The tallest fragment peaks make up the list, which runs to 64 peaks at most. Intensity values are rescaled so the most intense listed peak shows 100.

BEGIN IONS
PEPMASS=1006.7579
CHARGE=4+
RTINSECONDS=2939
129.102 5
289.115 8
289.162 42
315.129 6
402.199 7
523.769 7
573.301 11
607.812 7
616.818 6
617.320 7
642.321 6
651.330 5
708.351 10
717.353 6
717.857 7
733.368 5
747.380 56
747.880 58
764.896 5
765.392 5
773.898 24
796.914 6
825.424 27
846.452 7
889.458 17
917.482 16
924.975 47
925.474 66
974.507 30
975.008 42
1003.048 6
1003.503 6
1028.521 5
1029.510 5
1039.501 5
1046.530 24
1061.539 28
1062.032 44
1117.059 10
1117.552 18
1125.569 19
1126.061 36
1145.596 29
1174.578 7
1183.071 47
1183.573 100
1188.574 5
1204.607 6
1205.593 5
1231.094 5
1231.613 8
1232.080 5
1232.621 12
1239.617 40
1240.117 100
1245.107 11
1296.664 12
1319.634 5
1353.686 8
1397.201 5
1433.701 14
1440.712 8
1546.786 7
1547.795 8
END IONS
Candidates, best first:
* EANVYRLAEVSSNIIDQC[Propionamide]VAQGVPFGREYGGLLDNR | likely
Neutral mass: 4023.002 Da
Annotated peaks: 289.115 (int(SSN)), 289.162 (y(2)), 315.129 (b(3)), 402.199 (int(SSNI)), 523.769 (b(9)++), 573.301 (b(10)++), 607.812 (b(11)-H2O++), 616.818 (b(11)++), 617.320 (b(11)++ isotope), 651.330 (b(12)-H2O++), 708.351 (b(13)-H2O++), 717.353 (b(13)++), 717.857 (b(13)++ isotope), 733.368 (b(6)), 747.380 (y(13)++), 747.880 (y(13)++ isotope), 764.896 (b(14)-H2O++), 765.392 (b(14)-NH3++), 773.898 (b(14)++), 796.914 (y(14)++), 825.424 (y(15)++), 846.452 (b(7)), 889.458 (y(16)++), 917.482 (b(8)), 924.975 (y(17)++), 925.474 (y(17)++ isotope), 974.507 (y(18)++), 975.008 (y(18)++ isotope), 1028.521 (b(9)-H2O), 1029.510 (b(9)-NH3), 1046.530 (b(9)), 1061.539 (y(19)++), 1062.032 (y(19)++ isotope), 1117.059 (y(20)-NH3++), 1117.552 (y(20)-NH3++ isotope), 1125.569 (y(20)++), 1126.061 (y(20)++ isotope), 1145.596 (b(10)), 1183.071 (y(21)++), 1183.573 (y(21)++ isotope), 1231.094 (y(22)-NH3++), 1231.613 (y(11)-H2O), 1232.621 (b(11)), 1239.617 (y(22)++), 1240.117 (y(22)++ isotope), 1433.701 (b(13)), 1546.786 (b(14)), 1547.795 (b(14) isotope)

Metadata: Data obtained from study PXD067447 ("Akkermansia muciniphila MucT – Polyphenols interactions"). Sampled organism(s): Akkermansia muciniphila ATCC BAA-835. The sample: strain: MucT (ATCC BAA-835); material: cells; medium: basal medium; treatment: vehicle control; time: 12 h. The protease here was trypsin. Fragmentation was carried out by HCD, with Orbitrap Exploris 480 as the instrument.